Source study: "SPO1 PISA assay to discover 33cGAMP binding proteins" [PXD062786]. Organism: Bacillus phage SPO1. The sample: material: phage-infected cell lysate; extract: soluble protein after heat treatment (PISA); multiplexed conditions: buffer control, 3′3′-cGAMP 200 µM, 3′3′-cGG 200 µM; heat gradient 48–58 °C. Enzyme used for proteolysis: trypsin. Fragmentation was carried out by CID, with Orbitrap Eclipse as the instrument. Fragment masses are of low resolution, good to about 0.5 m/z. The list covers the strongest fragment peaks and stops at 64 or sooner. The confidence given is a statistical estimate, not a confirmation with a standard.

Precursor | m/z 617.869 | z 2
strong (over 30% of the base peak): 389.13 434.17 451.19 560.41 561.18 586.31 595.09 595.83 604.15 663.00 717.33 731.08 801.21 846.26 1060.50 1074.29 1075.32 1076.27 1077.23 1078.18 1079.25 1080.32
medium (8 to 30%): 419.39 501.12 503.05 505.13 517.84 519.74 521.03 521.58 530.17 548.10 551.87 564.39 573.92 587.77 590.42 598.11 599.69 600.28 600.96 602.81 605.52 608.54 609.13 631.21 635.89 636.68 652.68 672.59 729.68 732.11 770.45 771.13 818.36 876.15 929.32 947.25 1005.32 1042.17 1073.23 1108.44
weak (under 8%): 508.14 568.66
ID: (tmtpro)-EGIIETLR [firm]
Calculated mass: 1233.7253 Da; Bonds covered: 5 of 7
Fragment matches:
y3: 389.13
b1: 434.17
y4-NH3: 501.12
b3-H2O: 586.31
b3: 604.15
y5: 631.21
b4: 717.33
y7: 801.21
a5: 818.36
b5: 846.26
b7: 1060.50